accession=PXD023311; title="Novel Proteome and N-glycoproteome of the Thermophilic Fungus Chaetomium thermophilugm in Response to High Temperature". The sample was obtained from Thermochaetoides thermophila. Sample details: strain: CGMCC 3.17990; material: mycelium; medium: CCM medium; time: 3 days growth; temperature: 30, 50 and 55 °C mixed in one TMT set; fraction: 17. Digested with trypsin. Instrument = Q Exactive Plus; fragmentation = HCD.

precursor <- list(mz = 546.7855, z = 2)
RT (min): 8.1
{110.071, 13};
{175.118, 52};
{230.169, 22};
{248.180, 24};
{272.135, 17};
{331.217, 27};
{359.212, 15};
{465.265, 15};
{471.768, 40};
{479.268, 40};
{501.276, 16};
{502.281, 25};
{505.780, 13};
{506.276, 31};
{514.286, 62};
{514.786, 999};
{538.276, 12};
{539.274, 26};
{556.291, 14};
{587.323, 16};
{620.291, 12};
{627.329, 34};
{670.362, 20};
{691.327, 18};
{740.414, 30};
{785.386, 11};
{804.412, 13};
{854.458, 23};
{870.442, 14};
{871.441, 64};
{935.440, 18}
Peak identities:
- 175.118: y1 +R
- 587.323: y5
- 359.212: b1 +[+229.1629]-E
- 620.291: b3 +M[+15.9949]N
- 691.327: b4 +A
- 804.412: b5 +L
- 272.135: y2-NH3
- 670.362: y6-CH4SO
- 556.291: b3-CH4SO
- 627.329: b4-CH4SO
- 740.414: b5-CH4SO
- 854.458: b6-CH4SO
- 331.217: a1
- 514.786: precursor-CH4SO++
- 538.276: precursor-NH3++
- 230.169: whole tag
Best candidate: [+229.1629]-EM[+15.9949]NALNR
Probability: 90%
Other candidates: nothing close
Mods: a TMT 6/10/11-plex tag on the N-terminus and oxidation on M2
Calculated monoisotopic mass: 1091.5596 Da
Error: -2.9 ppm
Matched intensity: 76%
Cleavages seen: 6 of 6
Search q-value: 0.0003
Protein: Mannan endo-1,4-beta-mannosidase A (CTHT_0000550, G0RYT9)
Observed mass: 1091.556 Da
Stretches of unproven order: none